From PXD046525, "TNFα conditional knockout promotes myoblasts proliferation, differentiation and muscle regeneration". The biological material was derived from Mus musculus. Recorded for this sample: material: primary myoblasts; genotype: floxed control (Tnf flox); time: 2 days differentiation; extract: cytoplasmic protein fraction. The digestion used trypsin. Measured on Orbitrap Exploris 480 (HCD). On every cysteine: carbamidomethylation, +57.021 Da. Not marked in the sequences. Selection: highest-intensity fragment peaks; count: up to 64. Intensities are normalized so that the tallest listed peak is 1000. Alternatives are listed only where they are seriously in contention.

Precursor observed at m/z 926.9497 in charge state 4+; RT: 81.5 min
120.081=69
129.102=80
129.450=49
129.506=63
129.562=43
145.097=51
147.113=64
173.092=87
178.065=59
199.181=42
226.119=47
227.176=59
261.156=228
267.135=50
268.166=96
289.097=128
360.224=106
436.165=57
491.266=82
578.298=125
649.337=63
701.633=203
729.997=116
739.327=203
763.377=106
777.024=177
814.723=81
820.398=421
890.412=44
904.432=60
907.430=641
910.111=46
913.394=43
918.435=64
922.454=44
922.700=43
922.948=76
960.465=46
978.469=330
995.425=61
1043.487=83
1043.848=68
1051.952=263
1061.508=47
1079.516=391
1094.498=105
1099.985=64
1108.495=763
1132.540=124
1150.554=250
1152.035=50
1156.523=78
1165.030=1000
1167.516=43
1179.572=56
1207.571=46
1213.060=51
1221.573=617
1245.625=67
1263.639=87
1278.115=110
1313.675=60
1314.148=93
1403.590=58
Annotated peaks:
120.081 imm. F
129.102 y1-H2O
145.097 int AT-CO
147.113 y1
173.092 int AT
199.181 int LL-CO
227.176 int LL
261.156 y2
289.097 b2
360.224 y3
436.165 b3
491.266 y4
578.298 y5
649.337 y6
701.633 b18³⁺
739.327 b19³⁺
763.377 y7
777.024 b20³⁺
814.723 b21³⁺
820.398 y8
890.412 y9-NH3
907.430 y9
913.394 b15²⁺
922.700 p-NH3⁴⁺
922.948 p-NH3⁴⁺+i
960.465 y10-H2O
978.469 y10
1051.952 b18²⁺
1061.508 y11-H2O
1079.516 y11
1099.985 b19-NH3²⁺
1108.495 b19²⁺
1132.540 y12-H2O
1150.554 y12
1156.523 b20-NH3²⁺
1165.030 b20²⁺
1213.060 b21-NH3²⁺
1221.573 b21²⁺
1245.625 y13-H2O
1263.639 y13
1278.115 b22²⁺
Best candidate: CQFSLAQECLHHAQDYGGLLLLATASGNASMVNK
Match confidence: high
Elemental formula: C158H250N46O51S3 | Calculated monoisotopic mass: 3703.7545 Da | Error: +4.1 ppm | Backbone bonds with an ion: 19 of 33 | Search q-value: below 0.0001 | Protein match: Coatomer subunit beta' (Copb2, O55029) | Location: 681-714 | Taxon: Mus musculus | Residues whose order the peaks leave open: C1-Q2, S4-D15, Y16-G18